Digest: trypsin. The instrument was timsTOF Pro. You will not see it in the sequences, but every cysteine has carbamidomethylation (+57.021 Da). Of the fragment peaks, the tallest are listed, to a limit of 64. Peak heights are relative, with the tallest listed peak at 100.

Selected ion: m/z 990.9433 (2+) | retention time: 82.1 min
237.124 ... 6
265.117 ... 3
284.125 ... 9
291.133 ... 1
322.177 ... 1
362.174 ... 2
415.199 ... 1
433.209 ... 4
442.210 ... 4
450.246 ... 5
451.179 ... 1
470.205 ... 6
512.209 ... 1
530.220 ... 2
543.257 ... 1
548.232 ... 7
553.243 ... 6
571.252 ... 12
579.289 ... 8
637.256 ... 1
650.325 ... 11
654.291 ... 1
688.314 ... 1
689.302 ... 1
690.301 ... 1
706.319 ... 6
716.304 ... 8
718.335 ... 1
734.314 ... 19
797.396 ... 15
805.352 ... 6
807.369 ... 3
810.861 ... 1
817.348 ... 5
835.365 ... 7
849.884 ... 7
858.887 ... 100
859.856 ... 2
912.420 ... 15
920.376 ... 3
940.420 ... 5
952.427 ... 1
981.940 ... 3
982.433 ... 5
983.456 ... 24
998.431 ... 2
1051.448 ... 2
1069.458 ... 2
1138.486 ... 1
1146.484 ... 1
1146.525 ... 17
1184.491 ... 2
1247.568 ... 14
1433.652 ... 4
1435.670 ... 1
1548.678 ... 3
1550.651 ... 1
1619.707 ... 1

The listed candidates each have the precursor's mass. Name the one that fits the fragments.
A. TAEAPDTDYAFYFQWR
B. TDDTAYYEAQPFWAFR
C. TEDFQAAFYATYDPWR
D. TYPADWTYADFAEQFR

Select D (TYPADWTYADFAEQFR).

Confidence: high
Peak annotations: 237.124 (a(2)) | 265.117 (b(2)) | 284.125 (internal PAD) | 362.174 (b(3)) | 415.199 (b(4)-H2O) | 433.209 (b(4)) | 450.246 (y(3)) | 451.179 (internal TYAD) | 470.205 (internal PADW) | 530.220 (b(5)-H2O) | 548.232 (b(5)) | 571.252 (internal PADWT) | 579.289 (y(4)) | 650.325 (y(5)) | 706.319 (a(6)) | 716.304 (b(6)-H2O) | 734.314 (b(6)) | 797.396 (y(6)) | 807.369 (a(7)) | 817.348 (b(7)-H2O) | 835.365 (b(7)) | 849.884 (y(14)-H2O(2+)) | 858.887 (y(14)(2+)) | 912.420 (y(7)) | 940.420 (y(15)(2+)) | 981.940 (precursor-H2O(2+)) | 982.433 (precursor-NH3(2+)) | 983.456 (y(8)) | 998.431 (b(8)) | 1051.448 (b(9)-H2O) | 1069.458 (b(9)) | 1146.525 (y(9)) | 1184.491 (b(10)) | 1247.568 (y(10)) | 1433.652 (y(11)) | 1548.678 (y(12)) | 1619.707 (y(13))